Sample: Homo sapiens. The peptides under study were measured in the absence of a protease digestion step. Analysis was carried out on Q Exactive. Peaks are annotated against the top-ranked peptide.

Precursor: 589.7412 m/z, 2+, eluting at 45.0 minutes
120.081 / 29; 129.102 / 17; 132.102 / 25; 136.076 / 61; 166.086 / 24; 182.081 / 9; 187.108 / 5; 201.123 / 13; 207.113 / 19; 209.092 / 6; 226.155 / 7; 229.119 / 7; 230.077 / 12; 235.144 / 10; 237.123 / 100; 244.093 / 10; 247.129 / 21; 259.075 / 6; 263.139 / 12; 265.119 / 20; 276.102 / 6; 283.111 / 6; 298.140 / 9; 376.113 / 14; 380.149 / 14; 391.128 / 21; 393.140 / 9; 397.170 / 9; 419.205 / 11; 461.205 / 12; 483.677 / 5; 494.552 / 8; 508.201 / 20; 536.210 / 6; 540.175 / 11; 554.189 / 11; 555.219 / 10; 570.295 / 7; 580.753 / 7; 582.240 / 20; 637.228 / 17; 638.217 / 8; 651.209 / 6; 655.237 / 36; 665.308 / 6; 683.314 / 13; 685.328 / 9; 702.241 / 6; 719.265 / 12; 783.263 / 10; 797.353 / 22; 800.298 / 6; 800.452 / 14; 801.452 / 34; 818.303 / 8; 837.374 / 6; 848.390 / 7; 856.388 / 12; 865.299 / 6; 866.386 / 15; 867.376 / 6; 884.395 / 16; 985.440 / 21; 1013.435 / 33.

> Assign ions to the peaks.
- 237.123: a2
- 136.076: imm(Y)
- 655.237: b5
- 132.102: y1
- 247.129: y2
- 391.128: DQM[Oxidation] internal
- 265.119: b2
- 508.201: b4
- 637.228: b5-H2O
- 380.149: b3
- 540.175: M[Oxidation]YND internal
- 554.189: YDQM[Oxidation] internal
- 393.140: YND internal
- 638.217: b5-NH3
- 818.303: b6
- 229.119: y2-H2O
- 800.298: b6-H2O

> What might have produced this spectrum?
TYDQM[Oxidation]YNDL
Conf.: secure, 99%
Runners-up: none found

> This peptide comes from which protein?
RNA polymerase II subunit A C-terminal domain phosphatase SSU72 (SSU72, Q9NP77), residues 60 to 68.